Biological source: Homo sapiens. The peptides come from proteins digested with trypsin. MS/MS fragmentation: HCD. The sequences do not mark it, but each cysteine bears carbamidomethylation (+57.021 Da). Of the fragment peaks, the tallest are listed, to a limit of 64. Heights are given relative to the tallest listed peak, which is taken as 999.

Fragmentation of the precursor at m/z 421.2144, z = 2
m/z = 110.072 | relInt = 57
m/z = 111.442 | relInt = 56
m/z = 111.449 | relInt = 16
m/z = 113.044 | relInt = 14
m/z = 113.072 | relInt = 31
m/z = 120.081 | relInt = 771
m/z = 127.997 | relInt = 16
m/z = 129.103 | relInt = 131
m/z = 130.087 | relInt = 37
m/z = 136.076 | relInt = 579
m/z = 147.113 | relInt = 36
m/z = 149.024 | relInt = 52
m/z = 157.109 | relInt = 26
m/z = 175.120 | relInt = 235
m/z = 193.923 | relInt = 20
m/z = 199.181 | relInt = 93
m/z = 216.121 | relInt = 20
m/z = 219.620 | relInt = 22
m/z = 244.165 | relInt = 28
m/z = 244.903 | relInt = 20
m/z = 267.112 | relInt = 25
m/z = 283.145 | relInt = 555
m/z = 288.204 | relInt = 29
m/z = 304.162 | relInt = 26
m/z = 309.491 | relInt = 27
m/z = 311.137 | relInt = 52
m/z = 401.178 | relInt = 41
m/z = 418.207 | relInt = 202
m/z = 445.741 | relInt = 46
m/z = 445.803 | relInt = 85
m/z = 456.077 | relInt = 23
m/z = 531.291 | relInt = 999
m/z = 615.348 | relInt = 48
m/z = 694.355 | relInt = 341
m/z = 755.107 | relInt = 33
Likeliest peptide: FYINER
Certainty: 99%
Lower-ranked matches: n/a
PTMs: none
Monoisotopic mass: 840.4130 Da
Mass error: +1.5 ppm
Backbone bonds with an ion: 5 of 5
Taxon: Homo sapiens
Residues the ladder does not order: none
Annotation:
175.120	y1 +R
304.162	y2 +E
418.207	y3 +N
531.291	y4 +I
694.355	y5 +Y
311.137	b2 +FY
157.109	y1-H2O
401.178	y3-NH3
283.145	a2
120.081	immonium F
136.076	immonium Y